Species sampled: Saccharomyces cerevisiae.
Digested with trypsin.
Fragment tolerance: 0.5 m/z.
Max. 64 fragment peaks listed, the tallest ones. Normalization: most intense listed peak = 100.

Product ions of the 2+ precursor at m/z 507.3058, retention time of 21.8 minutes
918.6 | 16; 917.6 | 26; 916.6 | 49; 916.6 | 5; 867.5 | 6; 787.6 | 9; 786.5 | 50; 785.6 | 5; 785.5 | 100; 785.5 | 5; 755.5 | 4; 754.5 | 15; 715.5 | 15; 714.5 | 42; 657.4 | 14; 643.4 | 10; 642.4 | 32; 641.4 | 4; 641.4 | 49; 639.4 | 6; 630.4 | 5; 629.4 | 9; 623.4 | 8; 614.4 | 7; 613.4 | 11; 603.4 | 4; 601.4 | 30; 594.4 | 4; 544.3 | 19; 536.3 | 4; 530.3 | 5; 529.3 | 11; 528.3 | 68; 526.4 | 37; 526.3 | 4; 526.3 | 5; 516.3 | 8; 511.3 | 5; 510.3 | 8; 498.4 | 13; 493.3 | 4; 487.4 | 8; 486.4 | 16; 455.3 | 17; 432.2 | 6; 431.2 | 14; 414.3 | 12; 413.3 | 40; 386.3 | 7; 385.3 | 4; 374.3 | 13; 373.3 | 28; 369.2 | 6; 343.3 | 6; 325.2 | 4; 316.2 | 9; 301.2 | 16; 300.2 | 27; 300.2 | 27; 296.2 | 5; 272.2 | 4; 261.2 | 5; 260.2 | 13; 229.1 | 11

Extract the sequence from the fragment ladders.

For the precursor at m/z 507.3058 in charge state 2+, the neutral mass is 1012.597 Da.

The y series goes from the C-terminus, and its starting value is water plus a proton (19.018):
y2 260.2: +241.2 = tentatively K/Q + L/I, order unknown
y3 373.3: +113.1 = L/I
y4 486.4: +113.1 = L/I
y5 601.4: +115.0 = D
y6 714.5: +113.1 = L/I
y7 785.5: +71.0 = A
y8 916.6: +131.1 = M
Difference between MH+ and the last y ion: 97.0 = P

Reading the b ions from the N-terminus, with a proton (1.007) as the start:
b2 229.1: +228.1 = tentatively D + L/I, or E + V, or M + P, or N + N, order unknown
b3 300.2: +71.1 = A
b4 413.3: +113.1 = L/I
b5 528.3: +115.0 = D
b6 641.4: +113.1 = L/I
b7 754.5: +113.1 = L/I
b8 867.5: +113.0 = L/I
From the final b ion to the full peptide (MH+, water subtracted): 128.1 = K/Q

The matching peptide is PMAIDIILK; 1012.599 Da is its calculated mass. Caveat: nothing in these steps tells L from I or K from Q.

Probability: 99%
Explained peaks:
229.1 b2
260.2 y2
272.2 a3
300.2 b3
373.3 y3
385.3 a4
413.3 b4
414.3 b4 isotope
486.4 y4
498.4 parent-18^2+
510.3 b5-18
528.3 b5
529.3 b5 isotope
601.4 y5
613.4 a6
623.4 b6-18
641.4 b6
714.5 y6
715.5 y6 isotope
754.5 b7
755.5 b7 isotope
785.5 y7
867.5 b8
916.6 y8
917.6 y8 isotope